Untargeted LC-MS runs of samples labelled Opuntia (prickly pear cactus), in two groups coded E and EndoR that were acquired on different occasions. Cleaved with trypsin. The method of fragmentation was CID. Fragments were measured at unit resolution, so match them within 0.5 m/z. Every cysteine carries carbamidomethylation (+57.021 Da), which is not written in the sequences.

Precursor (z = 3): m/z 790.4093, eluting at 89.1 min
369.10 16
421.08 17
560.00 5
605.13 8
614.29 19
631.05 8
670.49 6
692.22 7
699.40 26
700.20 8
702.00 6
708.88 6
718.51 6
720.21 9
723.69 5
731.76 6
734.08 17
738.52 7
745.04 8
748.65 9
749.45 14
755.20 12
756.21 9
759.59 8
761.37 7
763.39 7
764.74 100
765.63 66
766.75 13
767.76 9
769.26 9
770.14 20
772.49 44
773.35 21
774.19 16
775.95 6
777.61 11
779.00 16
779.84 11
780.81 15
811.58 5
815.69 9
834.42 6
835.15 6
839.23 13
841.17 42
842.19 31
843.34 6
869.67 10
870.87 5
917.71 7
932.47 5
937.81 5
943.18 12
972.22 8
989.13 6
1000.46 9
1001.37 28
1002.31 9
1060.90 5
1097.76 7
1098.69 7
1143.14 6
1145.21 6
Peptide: KESPGGPWQFIGLMPLFDPPR (confidence 90%)
Modifications: none
Elemental formula: C112H165N27O28S
Intensity explained: 34%
Backbone bonds with an ion: 7 of 20
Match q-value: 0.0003
Order taken from the database: K1-W8, F10-I11, G12-L13, P15-L16, F17-D18, P19-R21
Identified fragments:
m/z 369.10: y3
m/z 631.05: y5
m/z 841.17: y7
m/z 421.08: y7++
m/z 972.22: y8
m/z 702.00: y12++
m/z 839.23: b8
m/z 614.29: b11++
m/z 699.40: b13++
m/z 764.74: b14++
m/z 1001.37: b18++
m/z 605.13: b11-H2O++